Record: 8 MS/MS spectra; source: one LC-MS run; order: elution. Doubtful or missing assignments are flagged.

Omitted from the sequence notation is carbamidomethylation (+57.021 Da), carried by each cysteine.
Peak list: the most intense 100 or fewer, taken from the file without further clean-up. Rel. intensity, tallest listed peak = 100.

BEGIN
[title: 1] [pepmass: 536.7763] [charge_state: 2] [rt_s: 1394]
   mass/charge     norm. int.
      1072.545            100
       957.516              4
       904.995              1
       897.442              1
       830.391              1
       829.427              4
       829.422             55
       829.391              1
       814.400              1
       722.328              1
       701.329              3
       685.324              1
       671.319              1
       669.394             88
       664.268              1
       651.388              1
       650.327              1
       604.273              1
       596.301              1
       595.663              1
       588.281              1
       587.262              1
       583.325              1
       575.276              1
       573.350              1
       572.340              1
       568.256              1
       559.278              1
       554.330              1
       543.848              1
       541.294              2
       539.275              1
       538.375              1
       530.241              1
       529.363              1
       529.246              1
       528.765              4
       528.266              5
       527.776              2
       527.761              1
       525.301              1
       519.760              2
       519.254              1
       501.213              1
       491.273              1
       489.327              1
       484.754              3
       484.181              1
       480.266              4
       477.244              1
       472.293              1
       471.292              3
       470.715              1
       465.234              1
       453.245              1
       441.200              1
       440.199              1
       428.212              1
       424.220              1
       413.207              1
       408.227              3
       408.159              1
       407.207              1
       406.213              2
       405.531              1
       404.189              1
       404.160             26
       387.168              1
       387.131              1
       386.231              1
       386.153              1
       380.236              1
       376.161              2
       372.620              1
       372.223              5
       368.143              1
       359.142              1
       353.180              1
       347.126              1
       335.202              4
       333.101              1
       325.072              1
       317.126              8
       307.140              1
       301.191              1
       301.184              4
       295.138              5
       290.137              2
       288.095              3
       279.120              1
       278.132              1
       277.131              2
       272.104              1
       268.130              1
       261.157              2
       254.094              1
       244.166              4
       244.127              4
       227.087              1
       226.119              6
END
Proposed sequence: DKCPTVAGPK
Posterior probability: 99%
Fragment annotation: y2 244.166 | y3 301.184 | y4 372.223 | y5 471.292 | y6 572.340 | y7 669.394 | y7++ 335.202 | y8 829.422 | y9 957.516 | b2 244.127 | b3 404.160 | b4 501.213 | b6 701.329 | b8 829.391 | y6-H2O 554.330 | y7-H2O 651.388 | y8-H2O++ 406.213 | b2-H2O 226.119 | b3-H2O 386.153 | b3-NH3 387.131 | b4-NH3 484.181 | a3 376.161 | prec-H2O++ 527.776 | prec-NH3++ 528.266 | prec 1072.545 | y5 isotope 472.293 | prec-NH3++ isotope 528.765

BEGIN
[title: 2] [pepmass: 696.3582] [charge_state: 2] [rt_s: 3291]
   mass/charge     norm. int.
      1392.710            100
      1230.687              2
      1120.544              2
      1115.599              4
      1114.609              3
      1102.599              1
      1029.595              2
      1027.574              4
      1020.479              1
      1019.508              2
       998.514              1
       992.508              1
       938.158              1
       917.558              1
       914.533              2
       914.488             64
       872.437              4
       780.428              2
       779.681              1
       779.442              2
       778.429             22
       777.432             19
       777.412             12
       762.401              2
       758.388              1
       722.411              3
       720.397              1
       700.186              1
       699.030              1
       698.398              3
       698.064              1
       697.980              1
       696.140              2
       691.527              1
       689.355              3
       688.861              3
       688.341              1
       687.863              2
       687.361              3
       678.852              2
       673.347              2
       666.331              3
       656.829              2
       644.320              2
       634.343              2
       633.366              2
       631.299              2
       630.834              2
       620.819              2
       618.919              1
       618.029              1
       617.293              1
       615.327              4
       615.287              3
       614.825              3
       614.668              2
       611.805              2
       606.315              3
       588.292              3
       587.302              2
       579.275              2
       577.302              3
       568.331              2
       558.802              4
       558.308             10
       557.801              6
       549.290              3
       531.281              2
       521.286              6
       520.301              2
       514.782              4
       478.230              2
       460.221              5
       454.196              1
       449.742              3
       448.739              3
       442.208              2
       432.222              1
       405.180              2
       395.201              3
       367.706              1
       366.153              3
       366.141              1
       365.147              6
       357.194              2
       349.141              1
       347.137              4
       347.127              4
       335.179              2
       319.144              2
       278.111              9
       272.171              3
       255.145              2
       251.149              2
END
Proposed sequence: YNSIHGSIFTPR
Posterior probability: 99%
Fragment annotation: y2 272.171 | y5 633.366 | y6 720.397 | y7 777.432 | y8 914.488 | y9 1027.574 | y10 1114.609 | y10++ 557.801 | y11++ 614.825 | b2 278.111 | b3 365.147 | b4 478.230 | b5 615.287 | b8 872.437 | b9 1019.508 | b10 1120.544 | y2-NH3 255.145 | y8-H2O++ 448.739 | y10-NH3++ 549.290 | y11-NH3++ 606.315 | b3-H2O 347.137 | b4-H2O 460.221 | prec-H2O++ 687.361 | SIHG internal 395.201 | b3 isotope 366.153 | y11++ isotope 615.327 | prec-H2O++ isotope 687.863

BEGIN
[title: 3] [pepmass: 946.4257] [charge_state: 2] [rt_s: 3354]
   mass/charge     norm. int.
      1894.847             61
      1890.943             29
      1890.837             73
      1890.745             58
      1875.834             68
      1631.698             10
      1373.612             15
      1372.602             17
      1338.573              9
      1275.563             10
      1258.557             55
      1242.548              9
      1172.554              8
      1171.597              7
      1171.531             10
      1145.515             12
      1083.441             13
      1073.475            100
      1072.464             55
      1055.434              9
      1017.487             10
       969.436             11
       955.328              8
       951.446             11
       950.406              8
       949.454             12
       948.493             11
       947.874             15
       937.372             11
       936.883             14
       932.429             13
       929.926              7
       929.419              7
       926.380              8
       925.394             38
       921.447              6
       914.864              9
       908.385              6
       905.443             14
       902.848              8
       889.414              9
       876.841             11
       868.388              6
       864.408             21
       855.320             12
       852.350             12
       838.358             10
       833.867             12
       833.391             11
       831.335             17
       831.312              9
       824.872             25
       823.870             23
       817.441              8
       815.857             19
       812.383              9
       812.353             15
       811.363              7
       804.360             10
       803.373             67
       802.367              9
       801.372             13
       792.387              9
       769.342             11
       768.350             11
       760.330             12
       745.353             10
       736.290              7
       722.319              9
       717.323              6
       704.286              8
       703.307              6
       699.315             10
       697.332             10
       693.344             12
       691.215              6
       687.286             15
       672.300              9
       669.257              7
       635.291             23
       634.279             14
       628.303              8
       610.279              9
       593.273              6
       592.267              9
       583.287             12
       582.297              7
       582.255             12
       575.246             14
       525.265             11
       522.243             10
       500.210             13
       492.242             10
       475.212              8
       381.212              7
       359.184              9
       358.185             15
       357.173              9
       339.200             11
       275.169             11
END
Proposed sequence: DIQYNSVFNNN(deam)GSGYAK
Posterior probability: 80%
Could also be: DIQYNSVFNN(deam)NGSGYAK (confidence 20%)
Same sequence; the site is what is uncertain.
Fragment annotation (best match): y3 381.212 | y5 525.265 | y8 811.363 | y9 925.394 | y10 1072.464 | y11 1171.531 | y12 1258.557 | y13 1372.602 | b3 357.173 | b5 634.279 | y10-NH3 1055.434 | b6-H2O 703.307 | b6-NH3 704.286 | b8-NH3 950.406 | y13 isotope 1373.612

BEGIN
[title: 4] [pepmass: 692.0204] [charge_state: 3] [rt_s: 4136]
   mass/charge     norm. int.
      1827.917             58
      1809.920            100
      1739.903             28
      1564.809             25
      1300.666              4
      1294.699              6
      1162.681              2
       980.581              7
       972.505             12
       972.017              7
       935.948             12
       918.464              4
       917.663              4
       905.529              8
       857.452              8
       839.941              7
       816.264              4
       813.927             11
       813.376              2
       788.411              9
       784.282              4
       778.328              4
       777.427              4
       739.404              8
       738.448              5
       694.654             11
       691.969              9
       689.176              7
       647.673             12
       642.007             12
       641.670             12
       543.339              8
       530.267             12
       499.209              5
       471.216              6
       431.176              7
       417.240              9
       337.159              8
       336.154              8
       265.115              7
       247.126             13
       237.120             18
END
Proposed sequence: TYAYFKPGIDKVEISDLD
Posterior probability: 75%
Fragment annotation: y2 247.126 | y8 918.464 | y12 1300.666 | y14++ 788.411 | y16 1809.920 | b2 265.115 | b3 336.154 | b4 499.209 | b16 1827.917 | y4-H2O 431.176 | a2 237.120

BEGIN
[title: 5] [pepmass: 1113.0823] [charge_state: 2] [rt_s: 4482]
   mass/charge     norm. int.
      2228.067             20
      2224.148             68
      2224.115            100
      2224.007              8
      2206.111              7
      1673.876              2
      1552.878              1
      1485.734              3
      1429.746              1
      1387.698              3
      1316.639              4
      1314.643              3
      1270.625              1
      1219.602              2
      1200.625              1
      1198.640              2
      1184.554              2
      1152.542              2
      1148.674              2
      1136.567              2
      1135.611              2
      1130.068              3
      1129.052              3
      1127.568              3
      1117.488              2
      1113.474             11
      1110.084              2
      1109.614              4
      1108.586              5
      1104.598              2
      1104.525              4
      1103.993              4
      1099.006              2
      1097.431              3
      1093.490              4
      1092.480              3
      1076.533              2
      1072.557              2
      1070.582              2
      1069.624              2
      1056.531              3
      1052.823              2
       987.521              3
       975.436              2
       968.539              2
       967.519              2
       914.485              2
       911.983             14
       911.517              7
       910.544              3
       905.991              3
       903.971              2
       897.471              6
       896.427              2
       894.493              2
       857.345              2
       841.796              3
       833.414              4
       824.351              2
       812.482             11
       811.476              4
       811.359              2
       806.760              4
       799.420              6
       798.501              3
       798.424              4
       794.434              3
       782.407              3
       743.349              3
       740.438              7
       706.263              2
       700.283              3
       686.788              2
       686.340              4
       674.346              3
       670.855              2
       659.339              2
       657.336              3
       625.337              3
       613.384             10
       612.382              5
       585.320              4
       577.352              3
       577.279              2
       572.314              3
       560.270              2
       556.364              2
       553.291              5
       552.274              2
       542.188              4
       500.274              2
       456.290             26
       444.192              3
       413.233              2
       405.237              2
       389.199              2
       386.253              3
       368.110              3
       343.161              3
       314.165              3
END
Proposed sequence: LAEVSAN(deam)IIDQCVAQGVPLAR
Posterior probability: 75%
Could also be: LAEVSANIIDQ(deam)CVAQGVPLAR (confidence 20%)
Same sequence; the site is what is uncertain.
Fragment annotation (best match): y4 456.290 | y6 612.382 | y7 740.438 | y8 811.476 | y9 910.544 | y10 1070.582 | y11 1198.640 | y12++ 657.336 | y20++ 1056.531 | b4 413.233 | b5 500.274 | b7 686.340 | b8 799.420 | b14 1485.734 | b6-H2O 553.291 | b8-NH3 782.407 | b9-H2O 894.493

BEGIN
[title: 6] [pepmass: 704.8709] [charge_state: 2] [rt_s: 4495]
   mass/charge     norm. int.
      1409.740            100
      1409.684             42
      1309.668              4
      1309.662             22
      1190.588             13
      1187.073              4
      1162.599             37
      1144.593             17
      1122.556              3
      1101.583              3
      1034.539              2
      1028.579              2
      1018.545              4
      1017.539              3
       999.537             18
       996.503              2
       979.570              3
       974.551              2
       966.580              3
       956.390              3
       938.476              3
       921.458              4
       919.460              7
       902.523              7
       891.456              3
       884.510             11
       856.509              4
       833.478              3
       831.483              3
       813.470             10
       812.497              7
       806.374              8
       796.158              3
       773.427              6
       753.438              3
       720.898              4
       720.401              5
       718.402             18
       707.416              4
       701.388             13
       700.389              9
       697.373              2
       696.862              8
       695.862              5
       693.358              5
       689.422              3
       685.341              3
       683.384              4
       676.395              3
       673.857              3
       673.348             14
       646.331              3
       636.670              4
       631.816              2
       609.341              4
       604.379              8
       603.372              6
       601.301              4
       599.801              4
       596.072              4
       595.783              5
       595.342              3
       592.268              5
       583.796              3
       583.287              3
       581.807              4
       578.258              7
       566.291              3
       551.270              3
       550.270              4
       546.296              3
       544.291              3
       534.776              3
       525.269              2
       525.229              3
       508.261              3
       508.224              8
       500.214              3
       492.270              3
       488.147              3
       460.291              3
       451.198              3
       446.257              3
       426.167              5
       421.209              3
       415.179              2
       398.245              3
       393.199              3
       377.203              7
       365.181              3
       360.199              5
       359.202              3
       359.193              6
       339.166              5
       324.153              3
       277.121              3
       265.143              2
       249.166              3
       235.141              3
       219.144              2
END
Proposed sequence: unidentified

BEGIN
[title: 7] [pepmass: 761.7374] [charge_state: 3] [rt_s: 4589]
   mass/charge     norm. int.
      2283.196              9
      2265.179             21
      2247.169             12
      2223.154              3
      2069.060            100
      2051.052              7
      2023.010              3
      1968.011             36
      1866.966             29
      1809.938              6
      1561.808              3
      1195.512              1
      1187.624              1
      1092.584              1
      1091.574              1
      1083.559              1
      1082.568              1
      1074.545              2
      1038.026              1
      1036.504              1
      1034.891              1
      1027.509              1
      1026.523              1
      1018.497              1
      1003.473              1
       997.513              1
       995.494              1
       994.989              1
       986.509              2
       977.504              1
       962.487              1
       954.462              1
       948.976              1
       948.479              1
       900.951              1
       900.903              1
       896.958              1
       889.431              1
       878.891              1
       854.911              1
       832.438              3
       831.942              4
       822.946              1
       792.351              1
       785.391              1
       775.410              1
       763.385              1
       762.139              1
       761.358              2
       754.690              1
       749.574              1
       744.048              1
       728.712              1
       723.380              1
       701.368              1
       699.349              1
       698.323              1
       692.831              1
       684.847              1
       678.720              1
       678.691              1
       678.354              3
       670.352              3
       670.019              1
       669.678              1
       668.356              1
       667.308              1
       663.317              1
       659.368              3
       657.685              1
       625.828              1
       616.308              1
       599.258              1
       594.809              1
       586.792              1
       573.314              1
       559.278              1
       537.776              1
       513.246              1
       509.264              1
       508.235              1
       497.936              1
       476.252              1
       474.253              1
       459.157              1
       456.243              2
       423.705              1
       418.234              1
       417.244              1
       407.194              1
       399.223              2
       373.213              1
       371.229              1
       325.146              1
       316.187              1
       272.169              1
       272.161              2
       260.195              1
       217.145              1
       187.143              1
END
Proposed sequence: TLTTGFTNLFLGKDDLGNDIK
Posterior probability: 99%
Fragment annotation: y2 260.195 | y6 659.368 | y8 889.431 | y9++ 509.264 | y10 1074.545 | y10++ 537.776 | y11 1187.624 | y14 1561.808 | y15++ 831.942 | y16 1809.938 | y17 1866.966 | y18 1968.011 | y19 2069.060 | y20++ 1091.574 | b3 316.187 | b5 474.253 | y15-H2O++ 822.946 | y16-NH3++ 896.958 | y19-H2O 2051.052 | y19-NH3++ 1026.523 | y20-H2O++ 1082.568 | b4-H2O 399.223 | b5-H2O 456.243 | a2 187.143 | prec 2283.196 | TTGF internal 407.194 | FTNL internal 476.252 | y15++ isotope 832.438

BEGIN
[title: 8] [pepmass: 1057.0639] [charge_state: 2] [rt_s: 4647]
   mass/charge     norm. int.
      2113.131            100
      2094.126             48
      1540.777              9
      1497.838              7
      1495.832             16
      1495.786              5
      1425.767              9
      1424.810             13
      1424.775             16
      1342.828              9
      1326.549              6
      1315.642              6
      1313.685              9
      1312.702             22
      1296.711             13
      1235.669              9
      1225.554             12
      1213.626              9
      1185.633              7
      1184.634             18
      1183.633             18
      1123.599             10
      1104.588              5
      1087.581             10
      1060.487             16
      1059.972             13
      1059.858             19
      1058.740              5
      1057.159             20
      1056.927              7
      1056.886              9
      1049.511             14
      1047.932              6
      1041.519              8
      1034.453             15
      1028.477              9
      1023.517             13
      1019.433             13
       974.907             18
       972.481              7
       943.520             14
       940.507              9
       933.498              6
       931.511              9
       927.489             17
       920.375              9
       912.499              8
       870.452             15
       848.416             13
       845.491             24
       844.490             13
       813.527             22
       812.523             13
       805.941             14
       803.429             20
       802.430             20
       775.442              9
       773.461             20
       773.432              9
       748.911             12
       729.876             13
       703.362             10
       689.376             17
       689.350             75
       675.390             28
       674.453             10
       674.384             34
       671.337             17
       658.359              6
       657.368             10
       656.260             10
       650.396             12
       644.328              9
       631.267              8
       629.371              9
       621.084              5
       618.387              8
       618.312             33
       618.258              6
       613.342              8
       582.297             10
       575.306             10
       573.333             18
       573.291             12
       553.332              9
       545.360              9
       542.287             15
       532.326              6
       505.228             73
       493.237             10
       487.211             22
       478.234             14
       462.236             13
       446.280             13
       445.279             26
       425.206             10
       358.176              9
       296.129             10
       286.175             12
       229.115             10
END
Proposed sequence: EVFEIALQN(-nh3)EIAVTQAINK
Posterior probability: 70%
Fragment annotation: y4 445.279 | y5 573.333 | y6 674.384 | y7 773.461 | y8 844.490 | y11 1183.633 | y13 1424.775 | y14 1495.832 | b2 229.115 | b4 505.228 | b5 618.312 | b6 689.350 | b7 802.430 | b14 1540.777 | y6-NH3 657.368 | b3-H2O 358.176 | b4-H2O 487.211 | b6-H2O 671.337 | b8-H2O 912.499 | y4 isotope 446.280 | y6 isotope 675.390 | b7 isotope 803.429 | y11 isotope 1184.634 | y11 2nd isotope 1185.633 | y13 isotope 1425.767

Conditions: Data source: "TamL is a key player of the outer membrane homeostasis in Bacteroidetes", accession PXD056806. The biological material was derived from Flavobacterium johnsoniae. Sample details: medium: CYE medium. Proteolysis was carried out with trypsin. Mass spectrometer: timsTOF Pro.